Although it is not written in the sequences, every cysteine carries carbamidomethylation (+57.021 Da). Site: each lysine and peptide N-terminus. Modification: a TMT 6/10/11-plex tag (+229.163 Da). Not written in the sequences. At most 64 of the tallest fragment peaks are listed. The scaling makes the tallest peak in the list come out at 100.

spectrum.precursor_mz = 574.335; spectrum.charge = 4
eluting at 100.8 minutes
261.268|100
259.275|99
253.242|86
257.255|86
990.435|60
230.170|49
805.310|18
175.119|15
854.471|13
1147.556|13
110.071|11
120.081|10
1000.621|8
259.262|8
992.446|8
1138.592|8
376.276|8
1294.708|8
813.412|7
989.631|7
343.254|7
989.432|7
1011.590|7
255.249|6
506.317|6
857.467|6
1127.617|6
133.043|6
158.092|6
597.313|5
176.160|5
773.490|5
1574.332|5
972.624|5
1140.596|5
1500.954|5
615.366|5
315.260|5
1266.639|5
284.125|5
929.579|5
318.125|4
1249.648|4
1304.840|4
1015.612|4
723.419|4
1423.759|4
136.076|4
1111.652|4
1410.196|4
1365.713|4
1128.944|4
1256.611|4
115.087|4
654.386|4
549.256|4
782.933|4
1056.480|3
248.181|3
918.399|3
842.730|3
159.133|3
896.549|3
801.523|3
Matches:
* KADVGAPADGKFQFR | 0.90
Formula: C96[13C]12H171N24[15N]3O27; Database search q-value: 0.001; From protein: Small subunit ribosomal protein S10e (MGAL_10B009147, A0A8B6F519); Protein's organism: Mytilus galloprovincialis; Measured neutral mass: 2293.311 Da
Fragment assignments: 175.119 [y1] | 597.313 [y4] | 1011.590 [y6] | 1294.708 [y9] | 773.490 [b3] | 929.579 [b5] | 1000.621 [b6] | 158.092 [y1-NH3] | 972.624 [a6] | 120.081 [immonium F] | 230.170 [cleaved tag]

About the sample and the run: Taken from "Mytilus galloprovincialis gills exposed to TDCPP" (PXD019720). The sample material stems from Mytilus galloprovincialis. Cleaved with trypsin. Instrument: LTQ Orbitrap Elite.